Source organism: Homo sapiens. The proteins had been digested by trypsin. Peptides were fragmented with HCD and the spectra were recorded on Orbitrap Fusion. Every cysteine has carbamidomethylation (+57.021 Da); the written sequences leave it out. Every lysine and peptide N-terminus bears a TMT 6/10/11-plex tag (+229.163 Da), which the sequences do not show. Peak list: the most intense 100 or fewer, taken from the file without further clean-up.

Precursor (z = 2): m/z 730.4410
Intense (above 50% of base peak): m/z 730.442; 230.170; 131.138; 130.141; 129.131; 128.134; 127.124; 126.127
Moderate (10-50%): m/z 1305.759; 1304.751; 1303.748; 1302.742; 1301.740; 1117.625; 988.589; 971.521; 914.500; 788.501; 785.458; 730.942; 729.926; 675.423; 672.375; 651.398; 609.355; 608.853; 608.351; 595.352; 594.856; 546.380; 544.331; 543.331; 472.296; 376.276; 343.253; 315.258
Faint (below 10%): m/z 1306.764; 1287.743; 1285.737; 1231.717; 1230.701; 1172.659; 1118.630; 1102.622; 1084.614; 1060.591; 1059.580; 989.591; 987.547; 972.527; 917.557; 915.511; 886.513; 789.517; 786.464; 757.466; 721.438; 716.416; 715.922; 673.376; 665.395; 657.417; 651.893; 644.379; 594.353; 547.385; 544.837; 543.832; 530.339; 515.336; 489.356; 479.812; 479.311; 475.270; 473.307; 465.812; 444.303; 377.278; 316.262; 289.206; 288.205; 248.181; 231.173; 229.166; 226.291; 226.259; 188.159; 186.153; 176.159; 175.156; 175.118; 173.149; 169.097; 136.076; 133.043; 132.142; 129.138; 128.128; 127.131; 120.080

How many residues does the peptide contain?
Length: 9 residues.

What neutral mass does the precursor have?
Subtract 1.00728 from the m/z and multiply the result by 2: 1458.867 Da.

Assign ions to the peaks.
376.28 = y(1); 489.36 = y(2); 546.38 = y(3); 675.42 = y(4); 788.50 = y(5); 917.56 = y(6); 988.59 = y(7); 1117.63 = y(8); 343.25 = b(1); 472.30 = b(2); 543.33 = b(3); 672.38 = b(4); 785.46 = b(5); 914.50 = b(6); 971.52 = b(7); 1084.61 = b(8); 657.42 = y(4)-18; 315.26 = a(1); 444.30 = a(2); 515.34 = a(3); 644.38 = a(4); 757.47 = a(5); 721.44 = precursor-18^2; 730.44 = precursor^2; 230.17 = tag ion; 126.13 = reporter ion; 127.12 = reporter ion; 127.13 = reporter ion; 128.13 = reporter ion; 128.13 = reporter ion; 129.13 = reporter ion; 129.14 = reporter ion; 130.14 = reporter ion; 131.14 = reporter ion; 132.14 = reporter ion iso1; 231.17 = tag ion iso1; 316.26 = a(1) iso1; 377.28 = y(1) iso1; 547.39 = y(3) iso1; 673.38 = b(4) iso1; 730.94 = precursor^2 iso1; 786.46 = b(5) iso1; 915.51 = b(6) iso1; 972.53 = b(7) iso1; 989.59 = y(7) iso1; 1118.63 = y(8) iso1

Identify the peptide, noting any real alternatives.
1. LQ[+0.9840]AEIEGLK	confident

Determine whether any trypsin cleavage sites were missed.
Zero missed sites.